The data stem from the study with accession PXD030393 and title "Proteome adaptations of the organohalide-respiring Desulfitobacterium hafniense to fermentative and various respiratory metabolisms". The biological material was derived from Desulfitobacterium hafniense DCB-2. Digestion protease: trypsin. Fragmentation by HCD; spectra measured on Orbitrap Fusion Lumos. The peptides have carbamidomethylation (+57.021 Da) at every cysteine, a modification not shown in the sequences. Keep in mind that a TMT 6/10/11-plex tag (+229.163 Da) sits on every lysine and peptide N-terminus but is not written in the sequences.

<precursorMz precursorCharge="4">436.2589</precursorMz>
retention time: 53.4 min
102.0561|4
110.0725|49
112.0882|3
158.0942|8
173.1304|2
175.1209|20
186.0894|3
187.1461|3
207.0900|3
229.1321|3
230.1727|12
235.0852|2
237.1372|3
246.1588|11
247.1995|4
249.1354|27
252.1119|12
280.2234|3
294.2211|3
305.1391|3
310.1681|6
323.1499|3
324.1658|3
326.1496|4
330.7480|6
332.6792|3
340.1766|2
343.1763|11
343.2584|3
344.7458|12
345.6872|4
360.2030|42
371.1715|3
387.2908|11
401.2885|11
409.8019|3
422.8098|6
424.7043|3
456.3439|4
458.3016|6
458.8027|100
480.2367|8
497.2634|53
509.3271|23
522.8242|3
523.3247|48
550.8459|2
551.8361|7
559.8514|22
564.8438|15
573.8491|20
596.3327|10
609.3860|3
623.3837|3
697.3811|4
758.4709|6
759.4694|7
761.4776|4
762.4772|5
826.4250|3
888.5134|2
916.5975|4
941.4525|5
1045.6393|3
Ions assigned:
175.1209	y1
246.1588	y2
360.2030	y3
497.2634	y4
249.1354	y4(2+)
596.3327	y5
697.3811	y6
826.4250	y7
941.4525	y8
294.2211	b1(2+)
344.7458	b2(2+)
401.2885	b3(2+)
916.5975	b4
458.8027	b4(2+)
1045.6393	b5
523.3247	b5(2+)
573.8491	b6(2+)
623.3837	b7(2+)
158.0942	y1-NH3
229.1321	y2-NH3
343.1763	y3-NH3
480.2367	y4-NH3
564.8438	b6-H2O(2+)
186.0894	internal-NA
237.1372	internal-VH
252.1119	internal-HN
323.1499	internal-HNA
102.0561	imm(E)
110.0725	imm(H)
112.0882	imm(R-NH3)
230.1727	tag ion
Putative peptide: KTIDETVHNAR
Reliability: confident, 99%
Lower-ranked matches: none
Chemical formula: C69[13C]8H130N20[15N]2O23; Calculated monoisotopic mass: 1740.9888 Da; Error: +10.1 ppm; Matched intensity: 75%; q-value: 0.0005; Precursor neutral mass: 1741.006 Da